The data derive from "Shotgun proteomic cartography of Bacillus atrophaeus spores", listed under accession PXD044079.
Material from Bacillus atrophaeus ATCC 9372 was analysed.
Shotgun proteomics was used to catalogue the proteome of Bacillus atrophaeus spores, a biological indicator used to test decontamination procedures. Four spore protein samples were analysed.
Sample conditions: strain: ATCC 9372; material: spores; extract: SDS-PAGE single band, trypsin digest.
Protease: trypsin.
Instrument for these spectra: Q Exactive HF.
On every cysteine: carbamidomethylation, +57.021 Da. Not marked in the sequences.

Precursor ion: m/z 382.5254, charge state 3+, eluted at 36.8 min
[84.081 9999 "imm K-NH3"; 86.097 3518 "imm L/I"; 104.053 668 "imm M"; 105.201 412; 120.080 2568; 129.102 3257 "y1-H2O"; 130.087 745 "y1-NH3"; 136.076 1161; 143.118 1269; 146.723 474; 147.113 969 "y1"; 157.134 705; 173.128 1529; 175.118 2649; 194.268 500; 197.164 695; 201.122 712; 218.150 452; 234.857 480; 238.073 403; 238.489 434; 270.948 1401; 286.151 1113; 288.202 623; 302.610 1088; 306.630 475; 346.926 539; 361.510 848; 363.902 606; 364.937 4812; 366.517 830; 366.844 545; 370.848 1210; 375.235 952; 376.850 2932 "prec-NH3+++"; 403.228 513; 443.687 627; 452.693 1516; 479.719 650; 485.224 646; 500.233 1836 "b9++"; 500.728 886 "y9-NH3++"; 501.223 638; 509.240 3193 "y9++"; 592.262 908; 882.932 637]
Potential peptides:
* KVSDHGLDM(+15.99)K (confidence 60%)
* anything else (confidence 40%)